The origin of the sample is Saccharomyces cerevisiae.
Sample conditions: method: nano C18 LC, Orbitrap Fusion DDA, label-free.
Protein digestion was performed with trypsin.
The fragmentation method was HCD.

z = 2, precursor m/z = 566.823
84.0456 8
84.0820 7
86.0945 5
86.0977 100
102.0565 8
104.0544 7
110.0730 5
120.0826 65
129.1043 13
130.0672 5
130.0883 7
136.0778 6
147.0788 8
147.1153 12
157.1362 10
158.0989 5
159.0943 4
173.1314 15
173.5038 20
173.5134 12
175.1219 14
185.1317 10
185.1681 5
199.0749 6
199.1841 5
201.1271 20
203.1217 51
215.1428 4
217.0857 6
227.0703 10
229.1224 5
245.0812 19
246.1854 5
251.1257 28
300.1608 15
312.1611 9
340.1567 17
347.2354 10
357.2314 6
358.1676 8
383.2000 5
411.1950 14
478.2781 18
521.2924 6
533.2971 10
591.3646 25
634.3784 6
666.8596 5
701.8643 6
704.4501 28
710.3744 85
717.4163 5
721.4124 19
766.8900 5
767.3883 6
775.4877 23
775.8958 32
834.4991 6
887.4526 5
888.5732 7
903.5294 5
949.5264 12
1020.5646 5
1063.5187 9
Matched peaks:
84.05 immonium E-18
84.08 immonium K-17
86.10 immonium L/I
102.06 a1
104.05 immonium M
129.10 y1-18
130.09 y1-17
147.12 y1
217.09 a2
227.07 b2-18
245.08 b2
246.19 y2
300.16 internal DLA
340.16 b3-18
347.24 y3
358.17 b3
411.20 b4-18
478.28 y4
591.36 y5
704.45 y6
775.49 y7
888.57 y8
What it could be:
  EDLALIMTVK 99%
PTMs: none | Elemental formula: C50H89N11O16S | Bonds covered: 8 of 9 | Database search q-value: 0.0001 | Taxon: Saccharomyces cerevisiae | Observed mass: 1131.631 Da | Order not fixed by the main ion series: E1-D2